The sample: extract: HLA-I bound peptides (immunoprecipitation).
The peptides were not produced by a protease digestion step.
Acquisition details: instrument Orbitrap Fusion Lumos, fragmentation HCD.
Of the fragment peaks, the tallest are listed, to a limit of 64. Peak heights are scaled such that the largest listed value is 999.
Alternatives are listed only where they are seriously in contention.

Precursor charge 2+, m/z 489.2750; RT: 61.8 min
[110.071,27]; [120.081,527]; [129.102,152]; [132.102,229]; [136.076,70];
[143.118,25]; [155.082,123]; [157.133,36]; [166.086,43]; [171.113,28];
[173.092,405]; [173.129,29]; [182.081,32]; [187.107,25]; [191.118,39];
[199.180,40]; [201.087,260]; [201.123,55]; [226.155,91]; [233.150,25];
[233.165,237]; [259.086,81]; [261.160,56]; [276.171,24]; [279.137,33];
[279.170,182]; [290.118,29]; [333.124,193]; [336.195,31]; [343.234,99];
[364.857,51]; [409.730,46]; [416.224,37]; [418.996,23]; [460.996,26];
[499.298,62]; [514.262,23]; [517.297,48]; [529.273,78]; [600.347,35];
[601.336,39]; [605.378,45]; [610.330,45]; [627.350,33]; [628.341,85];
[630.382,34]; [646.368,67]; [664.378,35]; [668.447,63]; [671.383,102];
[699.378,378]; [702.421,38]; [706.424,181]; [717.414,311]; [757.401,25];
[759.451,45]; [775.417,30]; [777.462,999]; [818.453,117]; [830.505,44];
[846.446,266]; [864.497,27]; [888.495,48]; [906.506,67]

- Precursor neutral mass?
  976.535 Da, found by subtracting 1.00728 from the m/z and multiplying the difference by 2.

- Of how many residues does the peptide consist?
  9 residues.

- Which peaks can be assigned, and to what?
  * 132.102 = y1
* 279.170 = y2
* 605.378 = y5
* 706.424 = y6
* 777.462 = y7
* 906.506 = y8
* 201.087 = b2
* 529.273 = b5
* 628.341 = b6
* 699.378 = b7
* 846.446 = b8
* 261.160 = y2-H2O
* 759.451 = y7-H2O
* 888.495 = y8-H2O
* 610.330 = b6-H2O
* 173.092 = a2
* 600.347 = a6
* 671.383 = a7
* 818.453 = a8
* 143.118 = internal-VA-CO
* 171.113 = internal-VA
* 120.081 = imm(F)

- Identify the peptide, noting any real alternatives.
  AEATRVAFL [99%]

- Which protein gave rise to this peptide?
  Intraflagellar transport protein 70B (IFT70B, Q8N4P2), residues 96 to 104.

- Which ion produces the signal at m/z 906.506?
  m/z 906.506 = y8; the last 8 residues (EATRVAFL), charge 1+.